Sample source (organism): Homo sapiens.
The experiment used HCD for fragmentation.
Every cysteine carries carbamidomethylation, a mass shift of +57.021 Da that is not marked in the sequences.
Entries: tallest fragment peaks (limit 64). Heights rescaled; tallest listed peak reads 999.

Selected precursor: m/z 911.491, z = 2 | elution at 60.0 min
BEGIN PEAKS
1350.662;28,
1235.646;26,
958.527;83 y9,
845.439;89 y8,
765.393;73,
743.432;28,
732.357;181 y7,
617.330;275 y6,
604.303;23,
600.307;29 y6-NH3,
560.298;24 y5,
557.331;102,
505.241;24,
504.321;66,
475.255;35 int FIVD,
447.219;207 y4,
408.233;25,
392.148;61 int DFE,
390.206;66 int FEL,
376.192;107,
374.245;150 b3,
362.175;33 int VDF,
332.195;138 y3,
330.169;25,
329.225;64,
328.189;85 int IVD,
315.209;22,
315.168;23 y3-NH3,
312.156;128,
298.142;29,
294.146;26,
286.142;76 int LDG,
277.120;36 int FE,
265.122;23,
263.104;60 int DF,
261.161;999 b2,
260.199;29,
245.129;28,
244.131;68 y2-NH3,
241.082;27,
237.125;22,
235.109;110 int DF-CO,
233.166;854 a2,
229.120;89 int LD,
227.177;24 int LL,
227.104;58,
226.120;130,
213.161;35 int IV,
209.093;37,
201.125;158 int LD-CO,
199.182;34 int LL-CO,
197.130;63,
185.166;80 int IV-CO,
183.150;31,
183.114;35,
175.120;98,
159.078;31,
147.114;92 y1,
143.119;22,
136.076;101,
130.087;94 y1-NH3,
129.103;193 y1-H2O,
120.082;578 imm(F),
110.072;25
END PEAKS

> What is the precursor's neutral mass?
1820.967 Da, which is the difference m/z − 1.00728 multiplied by 2.

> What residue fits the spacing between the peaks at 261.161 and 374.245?
Between the peaks lies a gap of 113.084, matching leucine or isoleucine (L/I), for which the residue mass is 113.084.

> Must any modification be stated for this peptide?
Modifications to report: none.

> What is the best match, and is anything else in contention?
IFIVDFELLDGIDANK
P(correct): 0.98